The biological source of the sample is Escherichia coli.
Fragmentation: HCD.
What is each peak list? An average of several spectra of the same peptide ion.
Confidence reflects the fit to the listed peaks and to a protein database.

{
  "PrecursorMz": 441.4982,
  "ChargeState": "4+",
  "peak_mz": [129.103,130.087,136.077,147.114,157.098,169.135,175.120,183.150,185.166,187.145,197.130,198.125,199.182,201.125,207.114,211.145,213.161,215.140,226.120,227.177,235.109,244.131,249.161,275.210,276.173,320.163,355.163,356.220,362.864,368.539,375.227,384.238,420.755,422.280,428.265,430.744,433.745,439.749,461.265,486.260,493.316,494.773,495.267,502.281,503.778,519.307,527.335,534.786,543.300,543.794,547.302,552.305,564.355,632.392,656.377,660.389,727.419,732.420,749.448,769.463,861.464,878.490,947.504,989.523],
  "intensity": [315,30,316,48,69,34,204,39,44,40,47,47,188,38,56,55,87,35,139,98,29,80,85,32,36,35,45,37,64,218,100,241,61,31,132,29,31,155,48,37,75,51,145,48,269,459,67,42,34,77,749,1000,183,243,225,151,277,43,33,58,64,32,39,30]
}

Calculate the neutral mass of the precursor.
(m/z − 1.00728) × 4 = 1761.964 Da.

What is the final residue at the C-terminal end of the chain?
Arginine (R).

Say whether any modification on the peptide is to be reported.
The answer is no.

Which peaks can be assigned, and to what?
* 136.077 = Y immonium
* 175.120 = y1
* 183.150 = int. LP-CO
* 198.125 = int. PQ-CO
* 201.125 = int. SI
* 211.145 = int. LP
* 226.120 = int. PQ
* 355.163 = int. PQE
* 368.539 = y9+++
* 375.227 = y6++
* 384.238 = b4
* 430.744 = y7-H2O++
* 439.749 = y7++
* 461.265 = y3-NH3
* 494.773 = y8-H2O++
* 495.267 = y8-NH3++
* 503.778 = y8++
* 519.307 = a5
* 534.786 = b10-NH3++
* 543.794 = y9-NH3++
* 547.302 = b5
* 552.305 = y9++
* 632.392 = a6
* 660.389 = b6
* 732.420 = y6-NH3
* 749.448 = y6
* 861.464 = y7-NH3
* 878.490 = y7
* 989.523 = y8-NH3

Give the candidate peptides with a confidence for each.
RGIGYLPQEASIFRR (confidence 0.99)

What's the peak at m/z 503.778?
m/z 503.778 corresponds to y8++, i.e. the last 8 residues (QEASIFRR), charge 2+.

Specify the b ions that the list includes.
b4, b5 and b6.

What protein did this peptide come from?
Lipopolysaccharide export system ATP-binding protein LptB (lptB, P0A9V1), residues 78 to 92.

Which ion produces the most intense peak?
Identity of m/z 552.305: y9++ - the last 9 residues (PQEASIFRR), charge 2+.